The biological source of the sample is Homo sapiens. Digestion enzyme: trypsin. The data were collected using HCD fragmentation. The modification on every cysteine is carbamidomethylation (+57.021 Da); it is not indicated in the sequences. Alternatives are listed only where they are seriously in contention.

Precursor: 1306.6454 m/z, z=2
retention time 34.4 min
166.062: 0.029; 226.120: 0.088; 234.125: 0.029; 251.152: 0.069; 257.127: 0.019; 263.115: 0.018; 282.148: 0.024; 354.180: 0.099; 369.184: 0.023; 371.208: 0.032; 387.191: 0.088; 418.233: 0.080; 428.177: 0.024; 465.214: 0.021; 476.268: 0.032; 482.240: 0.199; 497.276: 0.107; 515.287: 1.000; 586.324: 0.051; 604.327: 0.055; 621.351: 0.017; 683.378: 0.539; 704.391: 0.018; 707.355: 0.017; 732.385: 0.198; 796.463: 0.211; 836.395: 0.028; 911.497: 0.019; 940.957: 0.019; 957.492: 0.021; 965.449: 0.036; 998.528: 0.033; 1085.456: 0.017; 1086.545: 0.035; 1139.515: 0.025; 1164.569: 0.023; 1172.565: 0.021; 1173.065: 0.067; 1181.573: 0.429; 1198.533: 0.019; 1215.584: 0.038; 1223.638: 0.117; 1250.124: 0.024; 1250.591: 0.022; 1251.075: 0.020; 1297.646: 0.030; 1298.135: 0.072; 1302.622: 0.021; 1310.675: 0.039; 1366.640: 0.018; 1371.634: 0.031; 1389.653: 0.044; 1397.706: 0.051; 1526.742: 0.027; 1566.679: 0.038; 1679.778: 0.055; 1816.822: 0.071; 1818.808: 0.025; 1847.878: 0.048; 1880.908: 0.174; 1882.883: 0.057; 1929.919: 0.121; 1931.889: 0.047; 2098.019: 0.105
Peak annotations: 226.120 int. PQ, 251.152 b2, 257.127 int. QQ, 282.148 int. PPS, 354.180 int. PQQ, 418.233 y4, 476.268 b4, 482.240 int. PQQQ, 497.276 y5-H2O, 515.287 y5, 586.324 y6, 604.327 b5, 683.378 y7, 704.391 a6, 707.355 int. PQQQPQ, 732.385 b6, 796.463 y8, 911.497 y9, 940.957 y18++, 957.492 b8, 965.449 b17++, 998.528 y10, 1086.545 b9, 1172.565 y22-H2O++, 1173.065 y22-NH3++, 1181.573 y22++, 1215.584 b10, 1223.638 y12, 1297.646 prec-H2O++, 1298.135 prec-NH3++, 1302.622 b11, 1310.675 y13, 1371.634 b12-H2O, 1389.653 b12, 1397.706 y14, 1526.742 y15, 1816.822 b16, 1880.908 y18, 1929.919 b17, 2098.019 b19
First choice: IHPQQQPQEESSPQSDIPAPPSSK
Estimated probability: 99%
Lower-ranked matches: nothing close
Modifications: none; Formula: C111H174N32O41; Calculated monoisotopic mass: 2611.2514 Da; Explained intensity: 86%; Precursor neutral mass: 2611.276 Da; Stretches of unproven order: I1-H2, P3-Q4, P7-Q8, P13-Q14, P21-K24